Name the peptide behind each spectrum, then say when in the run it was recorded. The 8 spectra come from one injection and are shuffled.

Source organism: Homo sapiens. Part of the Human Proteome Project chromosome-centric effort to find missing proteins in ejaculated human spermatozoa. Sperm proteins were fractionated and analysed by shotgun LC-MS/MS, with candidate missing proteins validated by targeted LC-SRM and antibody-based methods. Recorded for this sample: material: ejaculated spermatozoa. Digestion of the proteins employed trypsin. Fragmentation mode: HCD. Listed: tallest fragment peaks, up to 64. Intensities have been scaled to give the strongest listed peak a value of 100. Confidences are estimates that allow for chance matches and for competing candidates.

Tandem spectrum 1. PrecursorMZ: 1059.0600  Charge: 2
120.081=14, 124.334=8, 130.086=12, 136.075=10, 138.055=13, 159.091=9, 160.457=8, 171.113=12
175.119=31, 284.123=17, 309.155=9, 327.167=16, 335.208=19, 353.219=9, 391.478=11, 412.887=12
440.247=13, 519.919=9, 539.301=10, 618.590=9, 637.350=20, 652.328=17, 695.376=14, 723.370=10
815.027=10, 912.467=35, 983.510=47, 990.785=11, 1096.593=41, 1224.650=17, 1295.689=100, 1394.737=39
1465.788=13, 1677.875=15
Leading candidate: [-17.0265]-QKLSPDAVAQLAFQMAFLR [0.99]
Explained peaks:
- 120.081: immonium F
- 171.113: int. AV
- 175.119: y1
- 284.123: int. PDA
- 335.208: b3-H2O
- 353.219: b3
- 440.247: b4
- 637.350: y5
- 652.328: b6
- 723.370: b7
- 912.467: y7
- 983.510: y8
- 1096.593: y9
- 1224.650: y10
- 1295.689: y11
- 1394.737: y12
- 1465.788: y13
- 1677.875: y15
Retention time: 454.5 min

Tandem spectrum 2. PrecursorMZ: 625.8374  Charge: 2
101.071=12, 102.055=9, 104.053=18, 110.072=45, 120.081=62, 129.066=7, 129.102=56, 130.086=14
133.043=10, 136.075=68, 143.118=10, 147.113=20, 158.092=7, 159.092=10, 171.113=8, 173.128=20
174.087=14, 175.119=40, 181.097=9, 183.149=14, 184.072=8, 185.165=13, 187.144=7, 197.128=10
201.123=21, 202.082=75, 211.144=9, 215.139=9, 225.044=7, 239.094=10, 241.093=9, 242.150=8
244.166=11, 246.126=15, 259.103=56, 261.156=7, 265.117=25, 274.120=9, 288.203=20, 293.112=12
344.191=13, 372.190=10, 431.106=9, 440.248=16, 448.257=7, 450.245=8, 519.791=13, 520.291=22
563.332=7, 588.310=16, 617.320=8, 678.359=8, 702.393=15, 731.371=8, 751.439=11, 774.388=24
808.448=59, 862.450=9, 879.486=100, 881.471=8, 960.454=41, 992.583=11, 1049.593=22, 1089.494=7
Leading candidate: NSGIAGGMFLKR [0.99]
Explained peaks:
- 101.071: int. AG-CO
- 104.053: immonium M
- 120.081: immonium F
- 129.066: int. AG
- 143.118: int. GI-CO
- 158.092: y1-NH3
- 171.113: int. GI
- 174.087: a2
- 175.119: y1
- 184.072: b2-H2O
- 202.082: b2
- 241.093: b3-H2O
- 242.150: int. GIA
- 259.103: b3
- 344.191: a4
- 372.190: b4
- 440.248: y8^2
- 617.320: p-NH3^2
- 808.448: y7
- 879.486: y8
- 1049.593: y10
Looks chimeric with: YEGEWANDLR/2 at m/z 626.78, with y2 288.203, b2 293.112, y5 588.310, y6 774.388, y8 960.454, y9 1089.494
Retention time: 205.5 min

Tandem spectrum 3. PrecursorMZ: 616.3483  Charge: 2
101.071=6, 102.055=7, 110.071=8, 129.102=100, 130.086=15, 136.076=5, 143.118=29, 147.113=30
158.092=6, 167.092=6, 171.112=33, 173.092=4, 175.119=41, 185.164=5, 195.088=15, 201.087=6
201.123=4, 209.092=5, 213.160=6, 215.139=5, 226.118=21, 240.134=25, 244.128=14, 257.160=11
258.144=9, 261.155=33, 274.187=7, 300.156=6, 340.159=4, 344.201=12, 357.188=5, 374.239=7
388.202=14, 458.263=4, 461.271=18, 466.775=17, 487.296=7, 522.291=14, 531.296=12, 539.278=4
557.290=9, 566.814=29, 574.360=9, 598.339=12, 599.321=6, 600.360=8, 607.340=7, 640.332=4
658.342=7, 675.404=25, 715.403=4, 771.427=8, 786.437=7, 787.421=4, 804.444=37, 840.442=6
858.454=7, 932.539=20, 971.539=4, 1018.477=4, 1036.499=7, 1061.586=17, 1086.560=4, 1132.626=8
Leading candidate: VAEKETLSLNK [0.99]
Explained peaks:
- 102.055: immonium E
- 129.102: y1-H2O
- 130.086: y1-NH3
- 143.118: a2
- 147.113: y1
- 171.112: b2
- 173.092: int. AE-CO
- 201.087: int. AE
- 201.123: int. LS
- 215.139: int. TL
- 240.134: int. EK-H2O
- 244.128: y2-NH3
- 258.144: int. EK
- 261.155: y2
- 300.156: b3
- 374.239: y3
- 458.263: y8-NH3^2
- 461.271: y4
- 466.775: y8^2
- 522.291: y9-H2O^2
- 531.296: y9^2
- 539.278: b5-H2O
- 557.290: b5
- 566.814: y10^2
- 574.360: y5
- 607.340: p-H2O^2
- 640.332: b6-H2O
- 658.342: b6
- 675.404: y6
- 771.427: b7
- 786.437: y7-H2O
- 787.421: y7-NH3
- 804.444: y7
- 840.442: b8-H2O
- 858.454: b8
- 932.539: y8
- 971.539: b9
- 1061.586: y9
- 1132.626: y10
Retention time: 105.0 min

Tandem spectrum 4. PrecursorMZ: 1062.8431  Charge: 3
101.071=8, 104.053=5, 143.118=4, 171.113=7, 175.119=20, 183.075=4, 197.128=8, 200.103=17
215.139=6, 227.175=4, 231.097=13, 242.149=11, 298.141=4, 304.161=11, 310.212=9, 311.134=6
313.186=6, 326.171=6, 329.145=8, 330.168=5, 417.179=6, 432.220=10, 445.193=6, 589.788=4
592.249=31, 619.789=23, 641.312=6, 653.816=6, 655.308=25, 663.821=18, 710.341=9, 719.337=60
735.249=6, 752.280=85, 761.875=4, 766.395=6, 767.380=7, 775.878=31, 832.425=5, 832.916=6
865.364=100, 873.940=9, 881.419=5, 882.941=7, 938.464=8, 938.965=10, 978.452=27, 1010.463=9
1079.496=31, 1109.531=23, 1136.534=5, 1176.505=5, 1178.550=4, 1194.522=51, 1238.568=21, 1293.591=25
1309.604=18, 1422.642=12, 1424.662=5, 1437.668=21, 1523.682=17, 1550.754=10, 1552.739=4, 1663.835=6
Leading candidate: MGIDLVHDEVEAQLLTEVDTILC[+57.0215]C[+57.0215]QER [0.99]
Explained peaks:
- 101.071: immonium Q
- 104.053: immonium M
- 143.118: int. GI-CO
- 171.113: int. GI
- 175.119: y1
- 197.128: int. LT-H2O
- 200.103: int. AQ
- 215.139: int. LT
- 227.175: int. LL
- 231.097: int. TE
- 242.149: int. QL
- 304.161: y2
- 311.134: int. EAQ-H2O
- 313.186: int. AQL
- 329.145: int. EAQ
- 330.168: int. TEV
- 417.179: b4
- 432.220: y3
- 445.193: int. TEVD
- 592.249: y4
- 619.789: b11^2
- 655.308: b12^2
- 719.337: b13^2
- 735.249: y5-NH3
- 752.280: y5
- 766.395: b7
- 775.878: b14^2
- 832.425: b15^2
- 865.364: y6
- 873.940: b16-H2O^2
- 881.419: b8
- 882.941: b16^2
- 938.464: b17-H2O^2
- 938.965: b17-H2O^2 isotope
- 978.452: y7
- 1010.463: b9
- 1079.496: y8
- 1109.531: b10
- 1176.505: y9-H2O
- 1194.522: y9
- 1238.568: b11
- 1293.591: y10
- 1309.604: b12
- 1422.642: y11
- 1437.668: b13
- 1523.682: y12
- 1550.754: b14
- 1663.835: b15
Retention time: 448.3 min

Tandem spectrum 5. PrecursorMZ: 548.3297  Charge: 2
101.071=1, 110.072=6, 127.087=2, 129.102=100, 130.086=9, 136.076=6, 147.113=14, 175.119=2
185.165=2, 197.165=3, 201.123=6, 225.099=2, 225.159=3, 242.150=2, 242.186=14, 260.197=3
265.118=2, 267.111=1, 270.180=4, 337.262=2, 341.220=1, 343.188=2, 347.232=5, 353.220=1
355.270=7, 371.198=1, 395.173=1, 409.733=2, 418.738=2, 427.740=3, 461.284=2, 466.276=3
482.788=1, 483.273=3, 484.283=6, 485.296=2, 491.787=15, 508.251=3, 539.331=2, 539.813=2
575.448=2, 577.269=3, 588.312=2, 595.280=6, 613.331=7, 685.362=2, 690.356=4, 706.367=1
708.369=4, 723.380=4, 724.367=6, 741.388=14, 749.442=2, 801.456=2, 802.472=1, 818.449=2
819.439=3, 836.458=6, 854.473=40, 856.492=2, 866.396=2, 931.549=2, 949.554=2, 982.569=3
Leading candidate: LKIQEHSIK [0.99]
Explained peaks:
- 101.071: immonium Q
- 110.072: immonium H
- 129.102: y1-H2O
- 130.086: y1-NH3
- 147.113: y1
- 201.123: int. SI
- 225.099: int. HS
- 225.159: b2-NH3
- 242.150: int. IQ
- 242.186: b2
- 260.197: y2
- 267.111: int. EH
- 337.262: b3-H2O
- 347.232: y3
- 355.270: b3
- 371.198: y6^2
- 409.733: b7-H2O^2
- 418.738: b7^2
- 427.740: y7^2
- 466.276: y4-H2O
- 483.273: y8-NH3^2
- 484.283: y4
- 491.787: y8^2
- 508.251: int. IQEH
- 539.813: p-NH3^2
- 613.331: y5
- 723.380: y6-H2O
- 724.367: y6-NH3
- 741.388: y6
- 818.449: b7-H2O
- 819.439: b7-NH3
- 836.458: b7
- 854.473: y7
- 949.554: b8
- 982.569: y8
Retention time: 79.8 min

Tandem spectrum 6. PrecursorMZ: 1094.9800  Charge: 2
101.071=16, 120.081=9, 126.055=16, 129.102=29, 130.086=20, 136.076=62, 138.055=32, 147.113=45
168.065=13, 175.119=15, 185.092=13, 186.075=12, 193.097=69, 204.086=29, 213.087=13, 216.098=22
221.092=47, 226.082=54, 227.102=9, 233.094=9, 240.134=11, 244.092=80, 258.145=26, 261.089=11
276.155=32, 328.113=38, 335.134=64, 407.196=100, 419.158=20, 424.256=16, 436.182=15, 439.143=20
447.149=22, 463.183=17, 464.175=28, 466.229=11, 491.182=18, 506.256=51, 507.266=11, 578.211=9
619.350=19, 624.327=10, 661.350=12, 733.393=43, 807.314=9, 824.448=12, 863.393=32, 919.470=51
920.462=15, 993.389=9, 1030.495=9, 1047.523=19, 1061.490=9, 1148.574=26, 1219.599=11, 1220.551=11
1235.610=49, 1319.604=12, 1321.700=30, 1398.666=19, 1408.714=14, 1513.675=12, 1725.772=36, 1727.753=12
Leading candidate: GYNEPDDYSTQWNLVMEK [0.99]
Explained peaks:
- 101.071: immonium Q
- 129.102: y1-H2O
- 130.086: y1-NH3
- 136.076: immonium Y
- 147.113: y1
- 185.092: int. PD-CO
- 193.097: a2
- 213.087: int. PD
- 216.098: int. NE-CO
- 221.092: b2
- 226.082: int. NE-H2O
- 227.102: int. EP
- 233.094: int. ME-CO
- 244.092: int. NE
- 258.145: y2-H2O
- 261.089: int. ME
- 276.155: y2
- 328.113: int. PDD
- 335.134: b3
- 407.196: y3
- 436.182: a4
- 447.149: b4-NH3
- 464.175: b4
- 506.256: y4
- 578.211: int. PDDYS
- 619.350: y5
- 733.393: y6
- 863.393: y14^2
- 919.470: y7
- 1030.495: y8-NH3
- 1047.523: y8
- 1148.574: y9
- 1235.610: y10
- 1398.666: y11
- 1725.772: y14
Retention time: 314.9 min

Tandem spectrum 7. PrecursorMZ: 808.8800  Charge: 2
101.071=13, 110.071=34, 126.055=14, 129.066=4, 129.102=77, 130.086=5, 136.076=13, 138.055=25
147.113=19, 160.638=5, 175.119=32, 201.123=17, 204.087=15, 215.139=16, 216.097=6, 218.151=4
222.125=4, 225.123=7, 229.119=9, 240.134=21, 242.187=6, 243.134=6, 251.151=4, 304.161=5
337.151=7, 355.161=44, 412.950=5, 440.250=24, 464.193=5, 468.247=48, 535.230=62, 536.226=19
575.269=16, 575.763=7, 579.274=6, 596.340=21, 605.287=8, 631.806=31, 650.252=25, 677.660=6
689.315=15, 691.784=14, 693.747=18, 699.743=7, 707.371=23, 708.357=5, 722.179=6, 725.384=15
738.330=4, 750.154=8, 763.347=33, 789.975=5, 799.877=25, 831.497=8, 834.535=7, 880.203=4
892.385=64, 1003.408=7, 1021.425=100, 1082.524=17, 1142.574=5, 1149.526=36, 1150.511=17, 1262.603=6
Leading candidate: [-17.0265]-QKDLKEELDAC[+57.0215]ER [0.99]
Explained peaks:
- 101.071: immonium Q
- 175.119: y1
- 201.123: int. DL-CO
- 215.139: int. EL-CO
- 222.125: b2-H2O
- 225.123: int. EL-H2O
- 229.119: int. DL
- 240.134: b2
- 242.187: int. LK
- 243.134: int. EL
- 304.161: y2
- 337.151: b3-H2O
- 355.161: b3
- 440.250: a4
- 464.193: y3
- 468.247: b4
- 535.230: y4
- 575.269: y9^2
- 596.340: b5
- 631.806: y10^2
- 650.252: y5
- 689.315: y11^2
- 707.371: b6-H2O
- 708.357: b6-NH3
- 725.384: b6
- 763.347: y6
- 799.877: p-H2O^2
- 892.385: y7
- 1003.408: y8-H2O
- 1021.425: y8
- 1082.524: b9
- 1149.526: y9
- 1262.603: y10
Retention time: 167.2 min

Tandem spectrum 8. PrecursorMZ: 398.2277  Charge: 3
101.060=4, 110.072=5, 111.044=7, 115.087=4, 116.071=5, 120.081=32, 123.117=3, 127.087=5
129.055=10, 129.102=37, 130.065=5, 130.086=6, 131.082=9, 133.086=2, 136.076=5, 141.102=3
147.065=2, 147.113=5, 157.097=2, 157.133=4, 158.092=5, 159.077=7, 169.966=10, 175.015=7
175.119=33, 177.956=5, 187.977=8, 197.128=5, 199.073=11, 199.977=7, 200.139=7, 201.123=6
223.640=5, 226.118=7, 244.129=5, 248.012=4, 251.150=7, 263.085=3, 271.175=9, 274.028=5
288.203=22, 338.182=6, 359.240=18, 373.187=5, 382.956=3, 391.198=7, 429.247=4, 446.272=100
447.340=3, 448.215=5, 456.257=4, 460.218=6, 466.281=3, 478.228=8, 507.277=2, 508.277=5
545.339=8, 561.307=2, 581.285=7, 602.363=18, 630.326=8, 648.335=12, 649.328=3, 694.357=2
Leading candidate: DKFSLGVSAIR [0.99]
Explained peaks:
- 120.081: immonium F
- 129.102: int. GV-CO
- 131.082: int. SA-CO
- 157.097: int. GV
- 158.092: y1-NH3
- 159.077: int. SA
- 175.119: y1
- 201.123: int. SL
- 223.640: y4^2
- 226.118: b2-H2O
- 244.129: b2
- 271.175: y2-NH3
- 288.203: y2
- 359.240: y3
- 373.187: b3-H2O
- 391.198: b3
- 429.247: y4-NH3
- 446.272: y4
- 460.218: b4-H2O
- 478.228: b4
- 545.339: y5
- 602.363: y6
- 630.326: b6-H2O
- 648.335: b6
Retention time: 229.5 min